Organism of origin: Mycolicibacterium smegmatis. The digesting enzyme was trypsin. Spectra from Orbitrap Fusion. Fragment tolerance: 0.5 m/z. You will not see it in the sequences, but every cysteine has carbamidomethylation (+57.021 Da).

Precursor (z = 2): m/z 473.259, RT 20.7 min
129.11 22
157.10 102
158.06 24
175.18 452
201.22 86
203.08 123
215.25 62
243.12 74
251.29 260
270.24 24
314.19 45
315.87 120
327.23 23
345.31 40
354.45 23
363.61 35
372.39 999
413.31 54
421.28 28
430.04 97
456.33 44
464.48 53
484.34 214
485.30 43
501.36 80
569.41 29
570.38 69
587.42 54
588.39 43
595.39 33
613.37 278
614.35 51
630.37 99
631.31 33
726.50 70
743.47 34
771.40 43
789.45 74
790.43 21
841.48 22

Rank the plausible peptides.
SDIEAVRR (99%)

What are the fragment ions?
m/z 372.39: y6++
m/z 175.18: y1+
m/z 613.37: y5-NH3+
m/z 251.29: y4++
m/z 484.34: y4-NH3+
m/z 203.08: b2+
m/z 315.87: y5++
m/z 157.10: y1-H2O+
m/z 630.37: y5+
m/z 430.04: y7++
m/z 501.36: y4+
m/z 726.50: y6-NH3+
m/z 413.31: y3-NH3+
m/z 614.35: y5-NH3+ iso1
m/z 314.19: y2-NH3+
m/z 485.30: y4-NH3+ iso1
m/z 771.40: b7+
m/z 743.47: y6+
m/z 631.31: y5+ iso1
m/z 841.48: y7-NH3+

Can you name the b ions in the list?
b2 and b7.

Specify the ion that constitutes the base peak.
The ion y6++ gives the peak at m/z 372.39; it corresponds to the last 6 residues (IEAVRR), charge 2+.

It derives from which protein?
Carbamoyl phosphate synthase large chain (carB, A0QWS5), residues 818 to 825.